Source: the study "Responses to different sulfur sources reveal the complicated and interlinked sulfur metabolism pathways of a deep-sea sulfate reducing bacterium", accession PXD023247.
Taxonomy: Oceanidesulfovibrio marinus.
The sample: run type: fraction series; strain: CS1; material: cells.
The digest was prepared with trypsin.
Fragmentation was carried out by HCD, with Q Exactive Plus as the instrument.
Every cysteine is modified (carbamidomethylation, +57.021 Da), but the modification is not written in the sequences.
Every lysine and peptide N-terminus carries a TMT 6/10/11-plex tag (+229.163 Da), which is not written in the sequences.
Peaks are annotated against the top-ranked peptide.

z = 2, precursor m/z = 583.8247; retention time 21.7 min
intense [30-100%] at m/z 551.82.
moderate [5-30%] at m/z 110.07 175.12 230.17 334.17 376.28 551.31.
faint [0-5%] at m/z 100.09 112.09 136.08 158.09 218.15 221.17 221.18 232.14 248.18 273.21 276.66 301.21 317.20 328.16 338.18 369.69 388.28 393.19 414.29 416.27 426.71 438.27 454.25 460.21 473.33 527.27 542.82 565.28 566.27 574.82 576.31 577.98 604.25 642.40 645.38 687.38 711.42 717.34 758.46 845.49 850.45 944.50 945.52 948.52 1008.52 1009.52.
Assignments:
175.12 y1 +R
850.45 y8
317.20 b1 +S
416.27 b2 +V
645.38 b5 +ASA
758.46 b6 +L
845.49 b7 +S
158.09 y1-NH3
687.38 y7-CH4SO
388.28 a2
551.82 precursor-CH4SO^2
574.82 precursor-H2O^2
112.09 imm(R-NH3)
230.17 whole tag
Best candidate: SVASALSM[Oxidation]R
Probability: 80%
Measured neutral mass: 1165.635 Da